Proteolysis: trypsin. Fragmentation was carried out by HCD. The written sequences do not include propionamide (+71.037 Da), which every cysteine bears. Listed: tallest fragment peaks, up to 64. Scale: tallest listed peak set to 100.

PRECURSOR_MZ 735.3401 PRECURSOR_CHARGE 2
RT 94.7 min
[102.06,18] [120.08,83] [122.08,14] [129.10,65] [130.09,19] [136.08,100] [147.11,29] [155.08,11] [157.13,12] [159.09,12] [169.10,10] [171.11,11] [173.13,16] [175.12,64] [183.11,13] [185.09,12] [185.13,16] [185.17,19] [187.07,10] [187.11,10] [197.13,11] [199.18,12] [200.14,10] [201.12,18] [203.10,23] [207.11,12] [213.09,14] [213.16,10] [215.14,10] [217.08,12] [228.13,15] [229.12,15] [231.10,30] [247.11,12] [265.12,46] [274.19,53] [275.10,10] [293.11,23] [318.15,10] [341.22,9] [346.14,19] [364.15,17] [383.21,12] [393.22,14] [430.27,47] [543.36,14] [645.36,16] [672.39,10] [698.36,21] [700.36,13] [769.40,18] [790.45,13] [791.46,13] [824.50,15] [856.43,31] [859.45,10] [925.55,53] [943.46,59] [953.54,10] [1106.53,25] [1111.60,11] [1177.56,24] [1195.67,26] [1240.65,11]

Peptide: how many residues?
The peptide is 13 residues long.

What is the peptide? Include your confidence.
EYAYSSASAFFAR, 0.99

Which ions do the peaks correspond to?
- 102.06: a1
- 120.08: immonium F
- 136.08: immonium Y
- 175.12: y1
- 265.12: a2
- 275.10: b2-H2O
- 293.11: b2
- 346.14: b3-H2O
- 364.15: b3
- 393.22: y3
- 698.36: y6
- 769.40: y7
- 856.43: y8
- 943.46: y9
- 1106.53: y10
- 1177.56: y11